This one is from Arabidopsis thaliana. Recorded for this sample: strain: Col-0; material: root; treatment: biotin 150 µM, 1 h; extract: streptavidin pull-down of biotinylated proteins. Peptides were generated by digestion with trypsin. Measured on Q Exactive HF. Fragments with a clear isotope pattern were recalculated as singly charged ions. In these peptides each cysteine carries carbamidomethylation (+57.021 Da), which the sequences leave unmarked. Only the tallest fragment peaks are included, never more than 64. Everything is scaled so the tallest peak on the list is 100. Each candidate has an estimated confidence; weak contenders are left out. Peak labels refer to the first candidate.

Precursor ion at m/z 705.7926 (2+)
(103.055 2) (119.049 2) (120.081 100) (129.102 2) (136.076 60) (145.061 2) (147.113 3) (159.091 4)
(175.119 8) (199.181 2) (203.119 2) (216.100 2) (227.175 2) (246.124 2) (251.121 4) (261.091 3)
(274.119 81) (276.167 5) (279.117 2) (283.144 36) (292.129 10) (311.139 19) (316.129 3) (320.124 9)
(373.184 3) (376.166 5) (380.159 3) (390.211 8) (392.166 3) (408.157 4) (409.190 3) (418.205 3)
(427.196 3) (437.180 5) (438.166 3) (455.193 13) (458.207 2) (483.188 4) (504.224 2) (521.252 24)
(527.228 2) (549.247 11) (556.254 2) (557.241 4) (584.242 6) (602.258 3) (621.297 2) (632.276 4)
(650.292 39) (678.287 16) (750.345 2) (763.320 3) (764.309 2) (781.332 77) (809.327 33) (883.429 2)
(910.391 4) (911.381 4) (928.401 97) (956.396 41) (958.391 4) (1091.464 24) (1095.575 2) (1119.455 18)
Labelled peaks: -
Match: not identified
Precursor neutral mass: 1409.571 Da